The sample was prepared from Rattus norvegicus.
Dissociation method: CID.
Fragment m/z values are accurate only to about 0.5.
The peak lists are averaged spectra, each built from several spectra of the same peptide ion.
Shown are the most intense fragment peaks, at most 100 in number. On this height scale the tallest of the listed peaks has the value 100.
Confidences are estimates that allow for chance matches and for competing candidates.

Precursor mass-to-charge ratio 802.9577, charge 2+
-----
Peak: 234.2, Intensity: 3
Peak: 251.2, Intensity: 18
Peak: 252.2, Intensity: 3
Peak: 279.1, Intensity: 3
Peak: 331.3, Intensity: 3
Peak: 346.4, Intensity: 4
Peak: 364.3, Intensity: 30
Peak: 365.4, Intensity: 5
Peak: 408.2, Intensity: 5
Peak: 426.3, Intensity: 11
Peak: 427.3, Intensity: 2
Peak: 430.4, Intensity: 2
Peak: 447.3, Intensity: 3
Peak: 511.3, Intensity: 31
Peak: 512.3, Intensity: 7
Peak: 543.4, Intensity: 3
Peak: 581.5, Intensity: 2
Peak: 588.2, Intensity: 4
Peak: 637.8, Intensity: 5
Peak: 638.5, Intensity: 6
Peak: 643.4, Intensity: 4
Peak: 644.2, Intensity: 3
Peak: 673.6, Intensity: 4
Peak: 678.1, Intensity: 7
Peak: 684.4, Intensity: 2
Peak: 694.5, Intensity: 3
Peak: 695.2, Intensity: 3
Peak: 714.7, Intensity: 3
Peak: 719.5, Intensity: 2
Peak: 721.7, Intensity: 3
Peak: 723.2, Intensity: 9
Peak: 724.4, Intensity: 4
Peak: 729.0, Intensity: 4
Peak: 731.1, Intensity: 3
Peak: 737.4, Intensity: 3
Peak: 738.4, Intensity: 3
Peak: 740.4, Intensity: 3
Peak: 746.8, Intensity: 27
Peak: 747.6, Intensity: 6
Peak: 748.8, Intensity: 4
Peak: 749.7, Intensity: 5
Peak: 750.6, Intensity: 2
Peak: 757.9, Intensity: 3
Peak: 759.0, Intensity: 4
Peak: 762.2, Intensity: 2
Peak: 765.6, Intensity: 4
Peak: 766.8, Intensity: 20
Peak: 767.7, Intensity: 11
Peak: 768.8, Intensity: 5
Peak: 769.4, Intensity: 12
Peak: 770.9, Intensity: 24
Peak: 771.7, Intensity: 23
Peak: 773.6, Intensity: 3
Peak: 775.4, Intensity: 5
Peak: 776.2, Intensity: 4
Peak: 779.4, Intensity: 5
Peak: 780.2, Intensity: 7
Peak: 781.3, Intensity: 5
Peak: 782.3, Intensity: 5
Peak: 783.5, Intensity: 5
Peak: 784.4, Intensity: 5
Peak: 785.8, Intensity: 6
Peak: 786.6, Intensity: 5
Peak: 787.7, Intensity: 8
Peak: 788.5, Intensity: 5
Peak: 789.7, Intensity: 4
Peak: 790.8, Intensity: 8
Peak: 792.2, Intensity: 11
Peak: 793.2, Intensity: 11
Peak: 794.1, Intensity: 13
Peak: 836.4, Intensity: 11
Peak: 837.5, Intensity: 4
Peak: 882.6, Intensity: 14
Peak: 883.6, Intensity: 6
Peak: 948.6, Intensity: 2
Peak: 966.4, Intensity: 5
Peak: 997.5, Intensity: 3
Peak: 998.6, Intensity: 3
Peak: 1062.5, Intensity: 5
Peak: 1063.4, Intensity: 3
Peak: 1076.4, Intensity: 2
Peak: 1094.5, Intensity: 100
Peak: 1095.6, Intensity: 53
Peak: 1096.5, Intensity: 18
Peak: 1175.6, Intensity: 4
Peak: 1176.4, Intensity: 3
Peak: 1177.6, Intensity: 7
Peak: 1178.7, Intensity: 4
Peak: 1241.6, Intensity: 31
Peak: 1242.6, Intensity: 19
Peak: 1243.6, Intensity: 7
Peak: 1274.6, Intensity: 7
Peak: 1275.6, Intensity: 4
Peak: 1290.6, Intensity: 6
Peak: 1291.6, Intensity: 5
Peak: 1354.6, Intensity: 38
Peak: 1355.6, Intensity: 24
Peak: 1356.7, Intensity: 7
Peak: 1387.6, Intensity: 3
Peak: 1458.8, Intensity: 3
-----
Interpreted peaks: {"251.2": "b2", "331.3": "y3", "364.3": "b3", "365.4": "b3+i", "430.4": "y4", "511.3": "b4", "512.3": "b4+i", "543.4": "y5", "723.2": "b6", "746.8": "y13²⁺", "769.4": "y7", "794.1": "precursor-H2O²⁺", "836.4": "b7", "837.5": "b7+i", "882.6": "y8", "883.6": "y8+i", "997.5": "y9", "1062.5": "b9", "1063.4": "b9+i", "1094.5": "y10", "1095.6": "y10+i", "1175.6": "b10", "1176.4": "b10+i", "1241.6": "y11", "1242.6": "y11+i", "1274.6": "b11", "1275.6": "b11+i", "1354.6": "y12", "1355.6": "y12+i", "1387.6": "b12", "1458.8": "b13"}
Leading candidate: IHIM(ox)PDIPEIVLAK
Certainty: 99%
PTMs: oxidation on M4; Elemental formula: C74H125N17O20S; Theoretical neutral mass: 1603.9008 Da; Matched intensity: 56%; Cleavages seen: 12 of 13; Order taken from the database: P8-E9